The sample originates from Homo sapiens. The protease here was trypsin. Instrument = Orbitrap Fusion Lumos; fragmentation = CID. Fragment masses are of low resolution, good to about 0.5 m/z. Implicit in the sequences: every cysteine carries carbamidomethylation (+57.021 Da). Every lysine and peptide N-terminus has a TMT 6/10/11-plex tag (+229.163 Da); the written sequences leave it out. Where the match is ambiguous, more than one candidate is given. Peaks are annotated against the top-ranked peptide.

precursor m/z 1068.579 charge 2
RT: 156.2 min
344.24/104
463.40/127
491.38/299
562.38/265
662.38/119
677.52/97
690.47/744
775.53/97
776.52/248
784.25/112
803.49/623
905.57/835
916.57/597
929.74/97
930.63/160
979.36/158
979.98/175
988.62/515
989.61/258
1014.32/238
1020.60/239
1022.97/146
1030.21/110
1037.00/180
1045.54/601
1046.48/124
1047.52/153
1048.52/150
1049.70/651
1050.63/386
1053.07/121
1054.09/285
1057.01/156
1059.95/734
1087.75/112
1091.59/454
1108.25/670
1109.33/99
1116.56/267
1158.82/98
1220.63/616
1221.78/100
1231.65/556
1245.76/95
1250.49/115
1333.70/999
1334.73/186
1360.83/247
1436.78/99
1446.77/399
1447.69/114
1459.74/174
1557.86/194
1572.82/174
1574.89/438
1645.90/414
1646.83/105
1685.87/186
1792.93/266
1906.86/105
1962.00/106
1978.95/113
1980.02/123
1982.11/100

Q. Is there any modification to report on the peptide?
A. Nope.

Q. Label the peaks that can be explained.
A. 677.52 y5+, 776.52 y6+ +V, 905.57 y7+ +E, 1020.60 y8+ +D, 1091.59 y9+ +A, 1220.63 y10+ +E, 1333.70 y11+ +I, 1446.77 y12+ +I, 1574.89 y13+ +Q, 1645.90 y14+ +A, 1792.93 y15+ +F, 344.24 b1+ +N, 491.38 b2+ +F, 562.38 b3+ +A, 690.47 b4+ +Q, 803.49 b5+ +I, 916.57 b6+ +I, 1045.54 b7+ +E, 1116.56 b8+ +A, 1231.65 b9+ +D, 1360.83 b10+ +E, 1459.74 b11+ +V, 1572.82 b12+ +L, 1685.87 b13+ +L, 1962.00 b15+ +FE, 1557.86 y13-NH3+, 463.40 a2+, 662.38 a4+, 775.53 a5+, 1059.95 precursor-H2O++, 1046.48 b7+ M+1, 1221.78 y10+ M+1, 1334.73 y11+ M+1, 1447.69 y12+ M+1, 1646.83 y14+ M+1

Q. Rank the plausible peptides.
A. NFAQIIEADEVLLFER
Est. probability: 99%
Other possibilities: none in contention

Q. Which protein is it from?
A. Ras-related GTP-binding protein A (RRAGA, Q7L523), residues 193 to 208.

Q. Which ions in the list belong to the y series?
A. y5, y6, y7, y8, y9, y10, y11, y12, y13, y14 and y15.

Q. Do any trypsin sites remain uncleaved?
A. No missed sites.